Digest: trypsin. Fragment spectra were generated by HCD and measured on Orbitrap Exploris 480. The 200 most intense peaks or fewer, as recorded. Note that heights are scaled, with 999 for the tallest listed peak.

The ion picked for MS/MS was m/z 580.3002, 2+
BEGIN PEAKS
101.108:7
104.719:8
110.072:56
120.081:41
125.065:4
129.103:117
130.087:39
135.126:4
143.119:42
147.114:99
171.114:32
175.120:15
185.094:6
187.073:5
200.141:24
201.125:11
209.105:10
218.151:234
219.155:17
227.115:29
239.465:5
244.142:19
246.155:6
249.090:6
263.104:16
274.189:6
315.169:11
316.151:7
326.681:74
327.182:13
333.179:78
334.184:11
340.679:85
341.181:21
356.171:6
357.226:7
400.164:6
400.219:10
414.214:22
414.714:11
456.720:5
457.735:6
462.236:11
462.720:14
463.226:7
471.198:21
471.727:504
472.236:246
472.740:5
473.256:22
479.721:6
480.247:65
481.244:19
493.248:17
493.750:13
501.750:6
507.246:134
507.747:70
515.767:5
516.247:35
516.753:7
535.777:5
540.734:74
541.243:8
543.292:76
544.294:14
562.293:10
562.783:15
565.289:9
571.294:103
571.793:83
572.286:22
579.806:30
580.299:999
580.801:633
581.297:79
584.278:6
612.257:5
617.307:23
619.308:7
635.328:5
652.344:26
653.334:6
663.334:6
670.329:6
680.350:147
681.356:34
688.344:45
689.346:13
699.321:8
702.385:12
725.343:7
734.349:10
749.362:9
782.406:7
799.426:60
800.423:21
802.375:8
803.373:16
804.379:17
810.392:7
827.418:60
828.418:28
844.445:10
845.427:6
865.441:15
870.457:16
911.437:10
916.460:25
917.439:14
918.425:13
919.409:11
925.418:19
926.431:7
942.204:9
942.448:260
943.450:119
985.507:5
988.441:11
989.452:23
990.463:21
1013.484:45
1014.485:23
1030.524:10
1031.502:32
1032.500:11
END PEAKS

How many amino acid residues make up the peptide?
10 residues in total.

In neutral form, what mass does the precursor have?
Applying (m/z − 1.00728) × 2 yields 1158.586 Da.

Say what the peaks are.
y1 +K 147.114
y2 +A 218.151
y3 +D 333.179
y4 +F 480.247
y5 +H 617.307
y6 +A 688.344
y7 +D 803.373
y8 +L 916.460
b2 +SR 244.142
b3 +L 357.226
b5 +DA 543.292
b6 +H 680.350
b6++ 340.679
b7 +F 827.418
b7++ 414.214
b8 +D 942.448
b8++ 471.727
b9 +A 1013.484
b9++ 507.246
y1-H2O 129.103
y1-NH3 130.087
y2-H2O 200.141
y2-NH3 201.125
y3-H2O 315.169
y3-NH3 316.151
y4-H2O 462.236
y6-H2O 670.329
b2-NH3 227.115
b7-NH3 810.392
b8-NH3 925.418
b8-H2O++ 462.720
a7 799.426
p-H2O++ 571.294
p++ 580.299
internal DA 187.073
internal AH 209.105
internal FD 263.104
internal AHF 356.171
internal HFD 400.164
internal DAHF 471.198
K immonium 101.108
H immonium 110.072
F immonium 120.081
y2 13C 219.155
y3 13C 334.184
b6++ 13C 341.181
b7++ 13C 414.714
b8-H2O++ 13C 463.226
b9++ 13C 507.747
b5 13C 544.294
p-H2O++ 13C 571.793
p++ 13C 580.801
p++ 13C2 581.297
b6 13C 681.356
y6 13C 689.346
a7 13C 800.423
b7 13C 828.418
b8 13C 943.450
b9 13C 1014.485

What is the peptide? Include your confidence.
1. SRLDAHFDAK (99%)

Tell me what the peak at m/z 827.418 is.
The identity of the m/z 827.418 peak is b7: the first 7 residues (SRLDAHF), charge 1+.

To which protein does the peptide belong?
Alpha-amylase/alpha-mannosidase (C3Y92_19115, A0A4P6HQ37, Solidesulfovibrio carbinolicus), residues 351 to 360.

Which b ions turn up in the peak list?
b2, b3, b5, b6, b7, b8 and b9.

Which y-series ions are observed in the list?
y1, y2, y3, y4, y5, y6, y7 and y8.